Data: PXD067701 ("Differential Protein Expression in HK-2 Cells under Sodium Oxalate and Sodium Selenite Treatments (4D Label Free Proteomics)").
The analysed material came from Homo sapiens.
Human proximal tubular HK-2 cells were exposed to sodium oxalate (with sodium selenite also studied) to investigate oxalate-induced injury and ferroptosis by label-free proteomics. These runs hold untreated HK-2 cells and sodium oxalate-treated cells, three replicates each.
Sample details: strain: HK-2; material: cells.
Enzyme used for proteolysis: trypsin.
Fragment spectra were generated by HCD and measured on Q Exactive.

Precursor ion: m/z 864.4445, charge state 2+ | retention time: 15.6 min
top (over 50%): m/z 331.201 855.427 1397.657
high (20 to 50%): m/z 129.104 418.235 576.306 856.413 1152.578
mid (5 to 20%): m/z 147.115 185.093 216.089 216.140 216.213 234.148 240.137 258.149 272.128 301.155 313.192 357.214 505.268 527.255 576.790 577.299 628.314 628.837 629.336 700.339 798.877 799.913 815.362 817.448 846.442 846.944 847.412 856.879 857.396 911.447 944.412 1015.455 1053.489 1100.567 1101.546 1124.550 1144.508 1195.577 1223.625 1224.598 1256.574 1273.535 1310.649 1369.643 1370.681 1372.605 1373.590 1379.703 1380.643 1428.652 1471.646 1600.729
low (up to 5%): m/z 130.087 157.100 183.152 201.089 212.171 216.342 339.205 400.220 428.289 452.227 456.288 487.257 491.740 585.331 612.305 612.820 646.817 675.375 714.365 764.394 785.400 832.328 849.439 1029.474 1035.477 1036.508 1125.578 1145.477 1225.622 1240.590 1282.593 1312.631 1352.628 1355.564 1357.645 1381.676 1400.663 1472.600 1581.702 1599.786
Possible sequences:
1) EAAAERPGEAAVASSPSK, 99%
Modifications: none
Molecular formula: C71H118N22O28
Calculated monoisotopic mass: 1726.8486 Da
Precursor mass error: +15.0 ppm
Explained intensity: 59%
Bond coverage: 14 of 17
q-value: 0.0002
Species: Homo sapiens
Peptide ends: one end was not made by the enzyme
Residues whose order the peaks leave open: A4-E5, P7-E9
Peak identities:
331.201	y3
855.427	precursor-H2O²⁺
1397.657	b15
418.235	y4
576.306	y6
129.104	y1-H2O
1152.578	b12
1223.625	b13
505.268	y5
1310.649	b14
147.115	y1
1100.567	y12
628.314	b6
1053.489	b11
234.148	y2
313.192	y3-H2O
799.913	y17²⁺
527.255	b11²⁺
576.790	b12²⁺
1380.643	b15-NH3
240.137	internal-VAS-H2O
911.447	b9
629.336	y13²⁺ iso1
185.093	internal-SP
272.128	b3
258.149	internal-VAS
628.837	y13²⁺
216.140	y2-H2O
817.448	y9
201.089	b2
646.817	b14-H2O²⁺
612.305	b13²⁺
675.375	y7
400.220	y4-H2O
764.394	y16²⁺
130.087	y1-NH3
157.100	internal-SP-CO
1035.477	b11-H2O
491.740	b10²⁺
487.257	y5-H2O